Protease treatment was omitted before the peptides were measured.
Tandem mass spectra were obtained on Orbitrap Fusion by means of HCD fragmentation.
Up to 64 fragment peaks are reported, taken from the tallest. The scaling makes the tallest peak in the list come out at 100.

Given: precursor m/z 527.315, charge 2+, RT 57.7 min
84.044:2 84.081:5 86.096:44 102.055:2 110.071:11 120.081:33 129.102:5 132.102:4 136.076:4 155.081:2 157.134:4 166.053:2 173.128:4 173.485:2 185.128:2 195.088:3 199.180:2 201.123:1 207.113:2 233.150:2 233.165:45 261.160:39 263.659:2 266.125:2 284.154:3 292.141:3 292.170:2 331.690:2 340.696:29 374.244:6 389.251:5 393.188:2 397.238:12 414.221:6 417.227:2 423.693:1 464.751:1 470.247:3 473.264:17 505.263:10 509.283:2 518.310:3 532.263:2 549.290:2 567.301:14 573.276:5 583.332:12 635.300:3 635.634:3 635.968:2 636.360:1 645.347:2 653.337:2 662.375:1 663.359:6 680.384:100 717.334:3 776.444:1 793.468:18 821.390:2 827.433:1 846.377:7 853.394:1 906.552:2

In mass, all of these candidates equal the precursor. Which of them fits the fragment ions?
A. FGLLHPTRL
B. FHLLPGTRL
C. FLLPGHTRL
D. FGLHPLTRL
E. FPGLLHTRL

Choice C, FLLPGHTRL. Looking at matched b and y ions, we get 3 for A, 3 for B, 12 for C, 3 for D and 4 for E.

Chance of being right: 99%
Peak annotations: 86.096 = L/I immonium; 110.071 = H immonium; 120.081 = F immonium; 132.102 = y1; 155.081 = int(PG); 195.088 = int(GH); 233.165 = a2; 261.160 = b2; 263.659 = y4(2+); 292.141 = int(PGH); 292.170 = y5(2+); 331.690 = y6-18(2+); 340.696 = y6(2+); 374.244 = b3; 389.251 = y3; 393.188 = int(PGHT); 397.238 = y7(2+); 509.283 = y4-17; 518.310 = parent-18(2+); 549.290 = int(PGHTR); 583.332 = y5; 662.375 = y6-18; 663.359 = y6-17; 680.384 = y6; 776.444 = y7-17; 793.468 = y7; 906.552 = y8